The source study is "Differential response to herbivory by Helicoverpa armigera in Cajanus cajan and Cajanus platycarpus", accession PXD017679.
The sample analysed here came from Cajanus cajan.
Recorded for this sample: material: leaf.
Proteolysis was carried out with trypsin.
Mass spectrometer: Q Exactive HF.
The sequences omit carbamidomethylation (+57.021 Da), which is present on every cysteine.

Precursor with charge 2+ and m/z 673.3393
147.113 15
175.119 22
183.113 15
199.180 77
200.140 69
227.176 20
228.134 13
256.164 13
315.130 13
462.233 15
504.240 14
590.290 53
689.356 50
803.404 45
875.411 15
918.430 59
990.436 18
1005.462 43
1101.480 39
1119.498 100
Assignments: 175.119: y1; 462.233: y4; 590.290: y5; 689.356: y6; 803.404: y7; 918.430: y8; 1005.462: y9; 1119.498: y10; 227.176: b2; 199.180: a2; 200.140: int LN-CO; 228.134: int LN
Interpretation: ILNSDNVQEASR - 99%
PTMs: none
Molecular formula: C54H92N18O22
Monoisotopic mass: 1344.6634 Da
Precursor error: +0.5 ppm
Cleavages seen: 8 of 11
Protein match: Glucose-1-phosphate adenylyltransferase (KK1_006153, A0A151U2M6)
Taxon: Cajanus cajan
Precursor neutral mass: 1344.664 Da